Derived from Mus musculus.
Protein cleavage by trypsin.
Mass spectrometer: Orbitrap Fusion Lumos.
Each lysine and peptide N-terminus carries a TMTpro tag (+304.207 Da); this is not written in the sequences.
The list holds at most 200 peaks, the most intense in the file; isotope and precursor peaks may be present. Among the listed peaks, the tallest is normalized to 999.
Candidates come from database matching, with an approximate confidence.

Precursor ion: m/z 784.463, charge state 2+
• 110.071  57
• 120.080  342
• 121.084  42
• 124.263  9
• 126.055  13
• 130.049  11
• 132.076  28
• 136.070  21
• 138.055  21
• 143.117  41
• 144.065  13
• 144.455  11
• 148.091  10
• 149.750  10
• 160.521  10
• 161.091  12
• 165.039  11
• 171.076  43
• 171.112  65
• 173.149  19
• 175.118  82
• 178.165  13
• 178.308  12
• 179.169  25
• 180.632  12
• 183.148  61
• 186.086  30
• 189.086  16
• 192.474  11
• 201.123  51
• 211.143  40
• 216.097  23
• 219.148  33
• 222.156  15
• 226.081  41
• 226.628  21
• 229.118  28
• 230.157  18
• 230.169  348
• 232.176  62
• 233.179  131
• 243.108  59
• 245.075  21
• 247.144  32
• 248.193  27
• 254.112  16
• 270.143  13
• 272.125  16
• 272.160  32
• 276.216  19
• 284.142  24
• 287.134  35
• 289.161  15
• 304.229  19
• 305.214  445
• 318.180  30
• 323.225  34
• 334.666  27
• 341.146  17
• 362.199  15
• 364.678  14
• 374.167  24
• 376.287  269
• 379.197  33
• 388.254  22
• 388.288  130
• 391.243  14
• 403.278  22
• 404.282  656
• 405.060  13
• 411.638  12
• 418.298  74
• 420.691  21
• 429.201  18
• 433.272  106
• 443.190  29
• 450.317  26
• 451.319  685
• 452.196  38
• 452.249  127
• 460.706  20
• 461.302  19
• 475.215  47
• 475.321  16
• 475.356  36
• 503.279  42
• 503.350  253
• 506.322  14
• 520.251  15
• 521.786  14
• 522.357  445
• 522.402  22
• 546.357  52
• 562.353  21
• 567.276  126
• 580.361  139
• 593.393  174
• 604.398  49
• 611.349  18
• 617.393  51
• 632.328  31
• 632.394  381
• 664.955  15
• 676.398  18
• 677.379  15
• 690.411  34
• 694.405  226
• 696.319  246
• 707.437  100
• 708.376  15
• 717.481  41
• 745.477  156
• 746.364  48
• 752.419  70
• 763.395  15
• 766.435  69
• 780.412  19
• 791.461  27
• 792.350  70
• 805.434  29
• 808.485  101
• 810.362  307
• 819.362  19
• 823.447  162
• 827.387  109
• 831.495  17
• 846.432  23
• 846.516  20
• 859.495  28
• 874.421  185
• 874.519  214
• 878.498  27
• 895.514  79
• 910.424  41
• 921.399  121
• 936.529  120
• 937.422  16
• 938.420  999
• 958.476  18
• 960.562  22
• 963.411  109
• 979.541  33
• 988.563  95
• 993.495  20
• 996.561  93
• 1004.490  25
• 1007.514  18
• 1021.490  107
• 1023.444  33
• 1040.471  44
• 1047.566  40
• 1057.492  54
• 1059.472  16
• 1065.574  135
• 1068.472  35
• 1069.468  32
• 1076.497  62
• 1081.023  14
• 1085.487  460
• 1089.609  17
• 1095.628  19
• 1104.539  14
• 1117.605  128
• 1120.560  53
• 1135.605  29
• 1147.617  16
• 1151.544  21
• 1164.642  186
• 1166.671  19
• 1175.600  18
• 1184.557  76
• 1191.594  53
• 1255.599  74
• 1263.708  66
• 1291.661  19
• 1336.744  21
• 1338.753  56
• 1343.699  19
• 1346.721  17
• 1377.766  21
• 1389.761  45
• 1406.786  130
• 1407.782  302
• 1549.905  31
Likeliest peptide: VVELENEK, very high, 99%
Modified residues: only the fixed ones | Chemical formula: C57[13C]14H120N12[15N]4O22 | Monoisotopic mass: 1566.9114 Da | Intensity explained: 33% | From protein: Golgb1 protein (Golgb1, B2RWW2) | Residues: 485-492 | Organism: Mus musculus | Neutral mass: 1566.911 Da
Peaks accounted for: 305.214 (cleaved tag) | 376.287 (a1) | 404.282 (b1) | 451.319 (y1) | 475.356 (a2) | 503.350 (b2) | 562.353 (y2-H2O) | 580.361 (y2) | 604.398 (a3) | 632.394 (b3) | 676.398 (y3-H2O) | 677.379 (y3-NH3) | 694.405 (y3) | 717.481 (a4) | 745.477 (b4) | 805.434 (y4-H2O) | 823.447 (y4) | 874.519 (b5) | 936.529 (y5) | 960.562 (a6) | 988.563 (b6) | 1047.566 (y6-H2O) | 1065.574 (y6) | 1089.609 (a7) | 1117.605 (b7) | 1147.617 (y7-NH3) | 1164.642 (y7)